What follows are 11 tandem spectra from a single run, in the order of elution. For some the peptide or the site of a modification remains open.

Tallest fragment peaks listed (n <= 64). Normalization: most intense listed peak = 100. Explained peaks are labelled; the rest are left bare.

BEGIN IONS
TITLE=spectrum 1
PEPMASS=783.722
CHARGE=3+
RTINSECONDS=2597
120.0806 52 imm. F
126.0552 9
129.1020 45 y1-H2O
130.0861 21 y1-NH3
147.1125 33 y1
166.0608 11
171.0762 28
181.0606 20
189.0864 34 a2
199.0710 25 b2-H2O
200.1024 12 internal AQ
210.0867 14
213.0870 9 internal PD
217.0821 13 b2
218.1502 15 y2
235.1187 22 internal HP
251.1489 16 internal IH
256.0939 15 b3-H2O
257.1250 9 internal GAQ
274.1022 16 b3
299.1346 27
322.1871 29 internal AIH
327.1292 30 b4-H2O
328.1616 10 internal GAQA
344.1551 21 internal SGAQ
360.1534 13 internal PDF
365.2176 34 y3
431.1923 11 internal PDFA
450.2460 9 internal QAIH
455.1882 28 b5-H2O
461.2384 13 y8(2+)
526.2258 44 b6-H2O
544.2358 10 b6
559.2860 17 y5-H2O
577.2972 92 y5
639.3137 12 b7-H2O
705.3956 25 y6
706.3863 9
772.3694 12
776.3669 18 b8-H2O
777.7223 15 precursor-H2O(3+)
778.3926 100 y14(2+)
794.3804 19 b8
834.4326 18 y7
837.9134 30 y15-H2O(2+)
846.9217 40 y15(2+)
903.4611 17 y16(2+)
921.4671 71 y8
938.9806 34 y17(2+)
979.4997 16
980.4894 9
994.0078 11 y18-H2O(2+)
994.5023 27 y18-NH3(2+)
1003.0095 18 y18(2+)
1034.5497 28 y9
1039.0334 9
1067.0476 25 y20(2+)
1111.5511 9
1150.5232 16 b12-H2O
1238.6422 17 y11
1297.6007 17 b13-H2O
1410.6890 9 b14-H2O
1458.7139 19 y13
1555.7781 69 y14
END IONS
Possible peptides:
1. ESGAQAIHPGYGFLSEKPDFAK - 75%

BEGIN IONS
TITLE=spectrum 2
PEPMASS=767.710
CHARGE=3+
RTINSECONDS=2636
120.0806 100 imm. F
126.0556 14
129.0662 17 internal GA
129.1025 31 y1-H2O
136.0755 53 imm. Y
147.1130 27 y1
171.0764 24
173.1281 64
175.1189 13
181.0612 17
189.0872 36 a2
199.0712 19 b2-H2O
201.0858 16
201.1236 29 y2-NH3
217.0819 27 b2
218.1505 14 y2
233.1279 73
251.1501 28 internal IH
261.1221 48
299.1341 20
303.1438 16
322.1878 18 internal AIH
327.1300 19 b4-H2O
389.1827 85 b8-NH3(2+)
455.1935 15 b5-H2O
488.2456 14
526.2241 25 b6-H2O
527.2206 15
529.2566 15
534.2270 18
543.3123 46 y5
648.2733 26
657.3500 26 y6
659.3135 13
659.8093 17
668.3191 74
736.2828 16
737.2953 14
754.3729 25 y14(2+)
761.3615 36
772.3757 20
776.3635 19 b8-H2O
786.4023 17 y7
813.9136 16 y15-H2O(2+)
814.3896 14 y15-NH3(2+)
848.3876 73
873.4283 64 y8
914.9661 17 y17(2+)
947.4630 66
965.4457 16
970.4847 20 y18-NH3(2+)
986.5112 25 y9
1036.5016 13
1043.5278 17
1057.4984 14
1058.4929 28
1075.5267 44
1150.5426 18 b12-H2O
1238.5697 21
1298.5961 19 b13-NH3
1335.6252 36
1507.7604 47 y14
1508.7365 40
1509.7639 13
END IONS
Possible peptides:
1. ESGAQAIHPGYGFLSENPDLAK - 40%

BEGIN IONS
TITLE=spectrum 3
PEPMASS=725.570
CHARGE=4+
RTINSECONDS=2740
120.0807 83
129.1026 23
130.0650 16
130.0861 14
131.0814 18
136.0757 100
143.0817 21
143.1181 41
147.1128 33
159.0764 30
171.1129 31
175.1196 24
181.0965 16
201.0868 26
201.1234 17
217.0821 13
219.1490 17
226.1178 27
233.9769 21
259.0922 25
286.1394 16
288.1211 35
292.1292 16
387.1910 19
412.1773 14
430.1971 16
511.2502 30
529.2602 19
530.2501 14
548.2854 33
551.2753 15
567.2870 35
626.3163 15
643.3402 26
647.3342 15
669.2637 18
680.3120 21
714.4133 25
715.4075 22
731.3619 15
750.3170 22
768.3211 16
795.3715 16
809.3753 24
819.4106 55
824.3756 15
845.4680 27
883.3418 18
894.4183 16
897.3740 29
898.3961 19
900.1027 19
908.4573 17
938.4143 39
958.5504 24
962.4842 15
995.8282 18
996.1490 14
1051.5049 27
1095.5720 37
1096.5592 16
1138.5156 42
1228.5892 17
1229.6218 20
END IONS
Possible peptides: no confident match

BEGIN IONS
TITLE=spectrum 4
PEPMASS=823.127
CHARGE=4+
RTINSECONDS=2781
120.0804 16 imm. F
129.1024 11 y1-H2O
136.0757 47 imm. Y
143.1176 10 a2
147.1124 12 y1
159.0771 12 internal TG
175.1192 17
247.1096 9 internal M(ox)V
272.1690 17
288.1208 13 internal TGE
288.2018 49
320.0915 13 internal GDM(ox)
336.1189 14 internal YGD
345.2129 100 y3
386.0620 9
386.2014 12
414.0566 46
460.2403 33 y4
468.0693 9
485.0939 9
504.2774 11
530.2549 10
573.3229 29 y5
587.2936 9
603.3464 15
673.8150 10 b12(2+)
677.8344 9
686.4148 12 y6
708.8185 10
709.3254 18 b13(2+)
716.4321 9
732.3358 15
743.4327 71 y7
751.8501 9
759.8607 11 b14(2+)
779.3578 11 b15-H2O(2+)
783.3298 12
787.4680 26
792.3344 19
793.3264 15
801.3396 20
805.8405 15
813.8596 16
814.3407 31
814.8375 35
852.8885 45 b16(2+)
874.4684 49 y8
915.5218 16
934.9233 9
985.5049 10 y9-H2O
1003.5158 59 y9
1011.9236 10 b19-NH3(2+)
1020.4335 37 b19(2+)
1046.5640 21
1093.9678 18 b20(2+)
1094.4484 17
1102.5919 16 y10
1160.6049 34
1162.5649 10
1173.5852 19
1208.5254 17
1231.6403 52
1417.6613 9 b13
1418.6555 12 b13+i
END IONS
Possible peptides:
1. VAEHKDNYGFNAATGEYGDM(ox)VEMGILDPTK with an M+1 precursor - 90%
Backbone bonds with an ion: 14 of 29
Protein's organism: Legionella pneumophila

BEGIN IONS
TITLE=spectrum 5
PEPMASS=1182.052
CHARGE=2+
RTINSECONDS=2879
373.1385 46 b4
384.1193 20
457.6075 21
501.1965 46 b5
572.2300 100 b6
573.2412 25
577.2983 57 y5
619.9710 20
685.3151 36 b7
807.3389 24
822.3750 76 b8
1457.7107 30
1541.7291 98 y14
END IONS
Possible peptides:
1. (fo)-ESGAQAIHPGYGFLSENPDFAK - 40%

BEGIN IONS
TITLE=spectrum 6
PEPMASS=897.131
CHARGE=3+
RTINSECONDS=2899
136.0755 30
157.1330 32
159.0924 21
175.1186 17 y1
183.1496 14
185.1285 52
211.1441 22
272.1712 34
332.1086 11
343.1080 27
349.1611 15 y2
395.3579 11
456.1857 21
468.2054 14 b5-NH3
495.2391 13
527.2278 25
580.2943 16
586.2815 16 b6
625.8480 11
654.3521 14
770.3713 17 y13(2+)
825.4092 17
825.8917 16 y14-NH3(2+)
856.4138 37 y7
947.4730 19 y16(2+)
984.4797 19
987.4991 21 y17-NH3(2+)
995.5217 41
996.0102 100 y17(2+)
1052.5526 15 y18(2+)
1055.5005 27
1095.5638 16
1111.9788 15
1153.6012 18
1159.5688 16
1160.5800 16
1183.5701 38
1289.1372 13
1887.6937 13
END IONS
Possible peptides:
1. VAANETLPLLQNQIQAEGHAIEC(pam)R - 40%

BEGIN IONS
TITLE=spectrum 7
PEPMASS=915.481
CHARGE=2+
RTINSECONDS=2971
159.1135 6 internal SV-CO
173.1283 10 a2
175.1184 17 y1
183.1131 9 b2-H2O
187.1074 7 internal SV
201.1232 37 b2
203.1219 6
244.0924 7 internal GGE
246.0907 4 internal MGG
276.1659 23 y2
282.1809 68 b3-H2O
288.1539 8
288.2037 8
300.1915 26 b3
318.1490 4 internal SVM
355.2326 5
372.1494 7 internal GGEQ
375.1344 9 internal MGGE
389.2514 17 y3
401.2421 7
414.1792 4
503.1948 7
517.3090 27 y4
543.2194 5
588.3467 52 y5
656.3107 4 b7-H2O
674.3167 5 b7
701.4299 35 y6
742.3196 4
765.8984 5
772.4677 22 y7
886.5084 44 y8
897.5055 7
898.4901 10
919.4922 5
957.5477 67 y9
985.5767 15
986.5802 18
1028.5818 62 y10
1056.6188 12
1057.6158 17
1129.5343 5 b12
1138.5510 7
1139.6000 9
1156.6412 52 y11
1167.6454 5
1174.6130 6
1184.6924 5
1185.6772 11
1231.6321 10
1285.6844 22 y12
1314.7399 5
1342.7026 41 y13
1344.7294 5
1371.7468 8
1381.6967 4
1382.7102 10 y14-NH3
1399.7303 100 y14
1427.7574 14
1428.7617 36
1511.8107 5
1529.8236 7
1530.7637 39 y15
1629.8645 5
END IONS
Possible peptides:
1. ISVMGGEQAANALAQITR - 75%

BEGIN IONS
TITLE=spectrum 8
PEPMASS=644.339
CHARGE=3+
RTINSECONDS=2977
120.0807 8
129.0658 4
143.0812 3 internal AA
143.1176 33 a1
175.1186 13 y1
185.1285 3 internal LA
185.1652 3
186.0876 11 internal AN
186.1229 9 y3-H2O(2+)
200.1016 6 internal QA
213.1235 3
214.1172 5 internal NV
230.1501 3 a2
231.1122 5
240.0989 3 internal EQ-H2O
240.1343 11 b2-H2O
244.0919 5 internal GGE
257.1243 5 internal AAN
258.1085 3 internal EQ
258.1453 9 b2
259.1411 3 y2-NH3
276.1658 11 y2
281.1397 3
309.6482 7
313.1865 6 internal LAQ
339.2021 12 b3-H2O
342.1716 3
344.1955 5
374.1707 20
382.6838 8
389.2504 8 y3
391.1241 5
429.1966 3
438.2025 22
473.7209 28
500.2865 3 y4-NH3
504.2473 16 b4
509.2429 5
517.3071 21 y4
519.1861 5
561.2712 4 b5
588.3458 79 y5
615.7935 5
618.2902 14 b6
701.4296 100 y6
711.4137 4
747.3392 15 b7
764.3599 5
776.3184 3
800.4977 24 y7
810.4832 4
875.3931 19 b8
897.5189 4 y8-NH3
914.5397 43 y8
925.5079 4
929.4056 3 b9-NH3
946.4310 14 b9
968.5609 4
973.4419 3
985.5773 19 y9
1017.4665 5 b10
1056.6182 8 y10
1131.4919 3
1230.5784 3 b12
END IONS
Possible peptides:
1. (cam)-ISVM(ox)GGEQAANVLAQITR - 65%

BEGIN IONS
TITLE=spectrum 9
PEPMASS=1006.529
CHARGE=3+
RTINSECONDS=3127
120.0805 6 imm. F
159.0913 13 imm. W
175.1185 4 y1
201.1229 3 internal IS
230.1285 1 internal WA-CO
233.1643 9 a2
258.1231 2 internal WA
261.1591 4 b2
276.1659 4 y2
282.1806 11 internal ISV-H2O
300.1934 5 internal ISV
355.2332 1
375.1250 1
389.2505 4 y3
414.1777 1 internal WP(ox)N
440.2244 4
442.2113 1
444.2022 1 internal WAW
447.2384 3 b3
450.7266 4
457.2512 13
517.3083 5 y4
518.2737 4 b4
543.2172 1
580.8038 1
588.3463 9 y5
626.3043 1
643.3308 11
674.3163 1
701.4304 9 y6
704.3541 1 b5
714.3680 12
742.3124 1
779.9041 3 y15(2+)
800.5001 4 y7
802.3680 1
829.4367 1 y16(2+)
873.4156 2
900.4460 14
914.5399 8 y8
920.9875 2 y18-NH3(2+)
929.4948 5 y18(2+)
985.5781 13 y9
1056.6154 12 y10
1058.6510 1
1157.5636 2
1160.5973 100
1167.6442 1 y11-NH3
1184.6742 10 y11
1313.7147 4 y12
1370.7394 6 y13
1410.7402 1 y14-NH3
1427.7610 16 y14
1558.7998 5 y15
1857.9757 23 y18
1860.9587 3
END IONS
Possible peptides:
1. FLWAWP(ox)NARISVMGGEQAANVLAQITR with an M+2 precursor - 80%
2. FLWAW(ox)PNARISVMGGEQAANVLAQITR with an M+2 precursor - 15%
The fragments leave the site open.
Protein's organism: Legionella pneumophila

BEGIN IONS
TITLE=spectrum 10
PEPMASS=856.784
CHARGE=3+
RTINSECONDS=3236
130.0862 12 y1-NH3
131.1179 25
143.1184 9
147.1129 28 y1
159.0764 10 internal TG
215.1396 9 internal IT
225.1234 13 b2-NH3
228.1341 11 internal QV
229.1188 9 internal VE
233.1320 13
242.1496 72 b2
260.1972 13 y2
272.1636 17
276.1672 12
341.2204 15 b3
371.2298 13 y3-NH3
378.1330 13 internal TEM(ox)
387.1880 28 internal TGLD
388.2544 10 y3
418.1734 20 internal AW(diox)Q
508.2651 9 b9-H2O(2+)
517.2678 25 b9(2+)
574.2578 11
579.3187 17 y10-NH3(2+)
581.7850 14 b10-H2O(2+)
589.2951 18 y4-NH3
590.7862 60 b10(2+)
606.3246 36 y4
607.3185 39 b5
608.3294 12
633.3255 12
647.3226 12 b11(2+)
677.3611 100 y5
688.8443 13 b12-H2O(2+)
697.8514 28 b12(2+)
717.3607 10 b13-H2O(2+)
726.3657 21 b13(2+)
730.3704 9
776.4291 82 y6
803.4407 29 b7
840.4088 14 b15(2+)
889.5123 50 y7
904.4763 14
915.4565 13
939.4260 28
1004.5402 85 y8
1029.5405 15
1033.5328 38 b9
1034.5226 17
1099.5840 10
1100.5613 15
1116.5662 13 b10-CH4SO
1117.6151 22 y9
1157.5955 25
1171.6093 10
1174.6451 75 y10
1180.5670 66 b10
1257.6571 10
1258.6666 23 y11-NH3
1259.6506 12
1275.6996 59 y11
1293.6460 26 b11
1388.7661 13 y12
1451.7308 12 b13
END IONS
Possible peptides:
1. LQVEHPVTEM(ox)ITGLDLVAW(diox)QIK - 90%
Backbone bonds with an ion: 17 of 21
Protein's organism: Legionella pneumophila

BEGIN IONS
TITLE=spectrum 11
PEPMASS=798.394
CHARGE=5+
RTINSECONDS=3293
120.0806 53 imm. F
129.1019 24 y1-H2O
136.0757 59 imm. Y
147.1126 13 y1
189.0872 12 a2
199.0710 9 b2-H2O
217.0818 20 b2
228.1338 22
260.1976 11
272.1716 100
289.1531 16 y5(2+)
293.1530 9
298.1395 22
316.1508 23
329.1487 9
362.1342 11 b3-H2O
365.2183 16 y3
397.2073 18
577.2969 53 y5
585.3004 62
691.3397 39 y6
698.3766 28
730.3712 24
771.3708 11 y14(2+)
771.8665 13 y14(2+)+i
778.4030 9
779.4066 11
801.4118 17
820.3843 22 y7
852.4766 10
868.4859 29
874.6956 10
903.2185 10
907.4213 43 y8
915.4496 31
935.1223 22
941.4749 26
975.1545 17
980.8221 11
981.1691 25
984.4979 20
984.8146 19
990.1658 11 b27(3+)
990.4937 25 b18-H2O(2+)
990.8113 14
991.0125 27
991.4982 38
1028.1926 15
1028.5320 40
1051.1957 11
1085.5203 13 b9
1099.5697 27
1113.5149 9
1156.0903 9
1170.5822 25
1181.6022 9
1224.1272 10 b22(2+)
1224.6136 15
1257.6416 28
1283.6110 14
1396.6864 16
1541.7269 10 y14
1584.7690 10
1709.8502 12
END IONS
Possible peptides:
1. ESYLNIDHIIQAAK(cam)ESGAQAIHPGYGFLSENPDFAK - 20%
2. ESYLNIDHIIQAAKESGAQAIH(cam)PGYGFLSENPDFAK - 10%
The fragments leave the site open.

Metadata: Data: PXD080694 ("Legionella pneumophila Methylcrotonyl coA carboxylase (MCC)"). Species listed for the study: Legionella pneumophila subsp. pneumophila and Legionella pneumophila subsp. pneumophila str. Philadelphia 1. Endogenous methylcrotonyl-CoA carboxylase from Legionella pneumophila was purified by affinity chromatography and resolved by SDS-PAGE. Excised gel bands were analysed by mass spectrometry to confirm the protein components identified in the cryo-EM structure. Experimental condition: strain: Philadelphia 1 (ATCC 33152); extract: StrepXT affinity purification, SDS-PAGE gel band. Proteins were subjected to digestion with trypsin. Acquisition was done on Orbitrap Exploris 240.